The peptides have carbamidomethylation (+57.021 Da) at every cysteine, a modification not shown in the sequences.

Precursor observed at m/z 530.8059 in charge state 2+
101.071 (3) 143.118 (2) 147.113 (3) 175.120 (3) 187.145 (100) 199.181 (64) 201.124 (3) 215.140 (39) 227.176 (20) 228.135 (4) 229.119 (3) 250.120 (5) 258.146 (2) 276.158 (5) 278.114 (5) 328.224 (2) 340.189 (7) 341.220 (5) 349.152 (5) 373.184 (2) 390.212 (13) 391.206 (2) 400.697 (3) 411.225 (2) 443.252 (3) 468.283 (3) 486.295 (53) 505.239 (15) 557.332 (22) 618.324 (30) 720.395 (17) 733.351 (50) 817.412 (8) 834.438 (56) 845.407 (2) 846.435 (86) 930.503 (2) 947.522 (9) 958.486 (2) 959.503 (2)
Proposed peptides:
1. LLNYAPLEK (99%)
Modified residues: none
Theoretical neutral mass: 1059.5964 Da
Precursor error: +0.8 ppm
Matched intensity: 45%
Cleavages seen: 7 of 8
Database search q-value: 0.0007
From protein: DNA-directed RNA polymerases I, II, and III subunit RPABC5 (POLR2L, P62875)
Residues: 59-67
Protein's organism: Homo sapiens
Neutral mass: 1059.597 Da
Stretches of unproven order: P6-L7
Peak assignments:
y1	147.113
a2	199.181
b2	227.176
internal-LN	228.135
internal-NY-CO	250.120
y2-H2O	258.146
y2	276.158
internal-NY	278.114
internal-PLE	340.189
b3	341.220
internal-NYA	349.152
internal-APLE	411.225
y4-H2O	468.283
y4	486.295
y5	557.332
y6	720.395
y7-NH3	817.412
y7	834.438
y8-NH3	930.503
y8	947.522
Likely co-fragmented peptide: TLLDIDNTR, 2+, precursor 530.79. Ions: y1 175.120, b2 215.140, b3 328.224, y3 390.212, b4 443.252, y4 505.239, y5 618.324, y6 733.351, y7 846.435

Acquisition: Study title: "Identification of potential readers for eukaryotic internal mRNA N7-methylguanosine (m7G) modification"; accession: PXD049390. The sample material stems from Homo sapiens. Conditions of this sample: strain: HepG2; material: cell lysate; extract: biotinylated RNA probe streptavidin pull-down; fraction: gel band 10. The proteins had been digested by trypsin. Data were collected on Orbitrap Fusion Lumos.